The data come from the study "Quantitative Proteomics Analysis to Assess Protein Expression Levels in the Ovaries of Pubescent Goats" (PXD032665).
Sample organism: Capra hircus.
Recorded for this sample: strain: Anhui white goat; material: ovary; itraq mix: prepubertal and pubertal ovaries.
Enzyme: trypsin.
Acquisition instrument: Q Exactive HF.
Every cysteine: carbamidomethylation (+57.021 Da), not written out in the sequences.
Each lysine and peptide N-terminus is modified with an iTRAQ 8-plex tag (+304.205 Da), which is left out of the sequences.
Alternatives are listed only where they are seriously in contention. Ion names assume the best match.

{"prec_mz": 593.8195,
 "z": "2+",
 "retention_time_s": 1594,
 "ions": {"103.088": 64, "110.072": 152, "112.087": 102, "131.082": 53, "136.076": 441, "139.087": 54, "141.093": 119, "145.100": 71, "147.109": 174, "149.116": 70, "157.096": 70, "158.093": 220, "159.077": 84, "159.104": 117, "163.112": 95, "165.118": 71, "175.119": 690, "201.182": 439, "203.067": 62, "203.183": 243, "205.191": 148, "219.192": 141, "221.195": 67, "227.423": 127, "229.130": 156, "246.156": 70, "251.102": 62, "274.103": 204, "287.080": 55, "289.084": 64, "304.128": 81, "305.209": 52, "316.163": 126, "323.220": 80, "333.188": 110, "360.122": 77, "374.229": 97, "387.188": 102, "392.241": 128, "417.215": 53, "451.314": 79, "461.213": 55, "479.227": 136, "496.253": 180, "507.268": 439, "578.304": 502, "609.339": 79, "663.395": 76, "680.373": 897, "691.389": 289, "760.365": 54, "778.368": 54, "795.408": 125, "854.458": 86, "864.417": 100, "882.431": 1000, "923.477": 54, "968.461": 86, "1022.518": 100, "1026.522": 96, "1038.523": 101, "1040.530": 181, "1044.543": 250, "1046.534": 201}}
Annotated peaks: [(112.09, "imm. R-NH3"), (131.08, "int(SA-CO)"), (136.08, "imm. Y"), (158.09, "y1-NH3"), (159.08, "int(SA)"), (175.12, "y1"), (229.13, "y2-NH3"), (246.16, "y2"), (251.10, "int(YS)"), (316.16, "y3-NH3"), (333.19, "y3"), (392.24, "b1"), (479.23, "y4-NH3"), (496.25, "y4"), (507.27, "b2"), (578.30, "b3"), (609.34, "y5"), (663.40, "a4"), (680.37, "y6"), (691.39, "b4"), (778.37, "y7-NH3"), (795.41, "y7"), (854.46, "b5"), (923.48, "b6-H2O")]
ID: SDAIYSAR
Est. probability: 0.99
Close rivals: none
Modified residues: only the fixed ones
Theoretical neutral mass: 1185.6297 Da
Observed mass: 1185.624 Da
Order not shown by the fragments: none